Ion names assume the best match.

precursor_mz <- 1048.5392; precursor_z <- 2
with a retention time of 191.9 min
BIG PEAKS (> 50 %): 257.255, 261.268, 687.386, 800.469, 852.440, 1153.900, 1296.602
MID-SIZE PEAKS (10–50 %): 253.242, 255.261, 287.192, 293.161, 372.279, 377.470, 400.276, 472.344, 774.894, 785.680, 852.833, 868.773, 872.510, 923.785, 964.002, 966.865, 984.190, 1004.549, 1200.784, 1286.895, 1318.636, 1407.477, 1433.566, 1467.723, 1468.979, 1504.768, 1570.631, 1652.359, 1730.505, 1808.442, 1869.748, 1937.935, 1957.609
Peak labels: y7 = 852.440, y11 = 1296.602, b1 +[+229.1629]-G = 287.192, b2 +I = 400.276, b5 +TEG = 687.386, b6 +L = 800.469, a2 = 372.279
Proposed sequence: [+229.1629]-GITEGLPTMDNAITMFR
Match confidence: fairly confident
Alternative assignments: nothing close
Mods: a TMT 6/10/11-plex tag on the N-terminus; Molecular formula: C88[13C]4H151N22[15N]O28S2; Theoretical neutral mass: 2095.0645 Da; Matched intensity: 25%; Precursor neutral mass: 2095.064 Da; Order taken from the database: T3-G5, P7-D10, N11-R17

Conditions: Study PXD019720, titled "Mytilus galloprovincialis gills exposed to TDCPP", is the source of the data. The sample was sourced from Mytilus galloprovincialis. Conditions of this sample: run type: fraction series; material: gills; mixed conditions: control, solvent control (acetone) and TDCPP 10 µg/L at 7 and 28 days; extract: high pH reversed-phase peptide fraction; fraction: fraction 6. The digestion used trypsin. Recorded on LTQ Orbitrap Elite.